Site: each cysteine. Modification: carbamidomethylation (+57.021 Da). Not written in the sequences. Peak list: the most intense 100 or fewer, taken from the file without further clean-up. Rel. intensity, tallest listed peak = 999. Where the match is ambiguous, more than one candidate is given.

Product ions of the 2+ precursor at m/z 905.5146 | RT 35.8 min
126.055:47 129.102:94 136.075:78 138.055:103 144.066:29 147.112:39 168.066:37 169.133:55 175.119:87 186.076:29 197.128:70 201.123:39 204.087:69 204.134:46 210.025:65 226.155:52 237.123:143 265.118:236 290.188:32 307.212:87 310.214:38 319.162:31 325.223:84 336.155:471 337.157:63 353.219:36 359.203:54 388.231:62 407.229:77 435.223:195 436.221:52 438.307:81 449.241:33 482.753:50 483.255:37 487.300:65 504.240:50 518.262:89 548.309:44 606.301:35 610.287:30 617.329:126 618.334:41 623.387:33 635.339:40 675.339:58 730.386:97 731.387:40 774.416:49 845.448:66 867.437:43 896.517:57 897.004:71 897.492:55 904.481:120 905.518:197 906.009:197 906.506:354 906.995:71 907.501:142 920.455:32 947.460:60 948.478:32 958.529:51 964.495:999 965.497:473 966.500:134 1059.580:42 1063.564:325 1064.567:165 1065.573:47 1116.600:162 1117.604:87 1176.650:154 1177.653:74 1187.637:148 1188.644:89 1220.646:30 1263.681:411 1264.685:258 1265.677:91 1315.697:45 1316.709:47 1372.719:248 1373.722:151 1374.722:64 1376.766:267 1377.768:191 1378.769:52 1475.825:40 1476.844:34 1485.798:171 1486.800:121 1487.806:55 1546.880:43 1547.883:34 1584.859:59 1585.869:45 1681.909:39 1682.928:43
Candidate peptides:
#1 KPVLGQAGTLAVGTEGGVR (99%)
Explained intensity: 25% | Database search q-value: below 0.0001 | Species: Ovis aries | Observed mass: 1809.015 Da | Stretches of unproven order: G13-E15, G16-V18
Assigned peaks: 175.119 y1; 388.231 y4; 675.339 y7; 774.416 y8; 845.448 y9; 958.529 y10; 1059.580 y11; 1116.600 y12; 1187.637 y13; 1315.697 y14; 1372.719 y15; 1485.798 y16; 1584.859 y17; 1681.909 y18; 226.155 b2; 325.223 b3; 438.307 b4; 623.387 b6; 307.212 b3-H2O; 896.517 p-H2O^2; 897.004 p-NH3^2; 905.518 p^2; 310.214 int PVL; 1117.604 y12 isotope; 1188.644 y13 isotope; 1316.709 y14 isotope; 1373.722 y15 isotope; 1374.722 y15 2nd isotope; 1486.800 y16 isotope; 1487.806 y16 2nd isotope; 1585.869 y17 isotope
Further peaks fit a co-eluting peptide: TYAVISIVPHGGEKPSR (2+, m/z 905.99): 265.118 b2; 336.155 b3; 359.203 y3; 435.223 b4; 487.300 y4; 548.309 b5; 635.339 b6; 730.386 y7; 867.437 y8; 964.495 y9; 1063.564 y10; 1176.650 y11; 1263.681 y12; 1376.766 y13; 1475.825 y14; 1546.880 y15

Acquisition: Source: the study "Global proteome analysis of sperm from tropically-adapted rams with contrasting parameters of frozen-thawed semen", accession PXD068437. Source organism: Ovis aries. Sample conditions: strain: hair sheep. Enzyme: trypsin. Data acquired on Q Exactive Plus.